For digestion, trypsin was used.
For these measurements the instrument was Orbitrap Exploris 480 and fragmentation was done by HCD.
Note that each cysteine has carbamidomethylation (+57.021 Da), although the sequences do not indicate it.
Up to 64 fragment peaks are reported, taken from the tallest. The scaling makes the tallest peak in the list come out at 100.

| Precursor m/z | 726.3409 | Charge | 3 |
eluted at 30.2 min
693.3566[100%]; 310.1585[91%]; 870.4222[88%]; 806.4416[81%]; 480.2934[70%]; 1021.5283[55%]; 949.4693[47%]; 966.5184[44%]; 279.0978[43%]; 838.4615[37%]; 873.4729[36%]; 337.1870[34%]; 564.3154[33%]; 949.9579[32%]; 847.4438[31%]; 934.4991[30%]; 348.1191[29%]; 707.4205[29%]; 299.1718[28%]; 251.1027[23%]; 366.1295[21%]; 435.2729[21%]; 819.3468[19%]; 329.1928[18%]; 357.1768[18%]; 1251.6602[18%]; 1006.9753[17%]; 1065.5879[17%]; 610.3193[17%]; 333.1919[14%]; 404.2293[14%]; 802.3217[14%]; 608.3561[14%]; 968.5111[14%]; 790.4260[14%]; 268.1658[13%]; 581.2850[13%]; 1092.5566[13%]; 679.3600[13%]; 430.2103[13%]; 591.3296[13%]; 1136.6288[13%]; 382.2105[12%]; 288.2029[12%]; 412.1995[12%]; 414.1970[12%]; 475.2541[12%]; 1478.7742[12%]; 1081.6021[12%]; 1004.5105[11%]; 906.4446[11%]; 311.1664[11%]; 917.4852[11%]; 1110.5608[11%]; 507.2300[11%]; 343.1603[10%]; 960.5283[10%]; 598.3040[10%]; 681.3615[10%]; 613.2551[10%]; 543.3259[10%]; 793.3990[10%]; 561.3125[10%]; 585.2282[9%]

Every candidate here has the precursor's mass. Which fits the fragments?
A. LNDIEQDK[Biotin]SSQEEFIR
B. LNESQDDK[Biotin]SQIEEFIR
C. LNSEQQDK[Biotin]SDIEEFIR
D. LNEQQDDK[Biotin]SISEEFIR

B, LNESQDDK[Biotin]SQIEEFIR.

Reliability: probable, 90%
Interpreted peaks: y2 288.2029; b3 357.1768; y3 435.2729; y4 564.3154; b9-H2O²⁺ 613.2551; y5 693.3566; b7 802.3217; y6 806.4416; y7 934.4991; y8-NH3 1004.5105; y8 1021.5283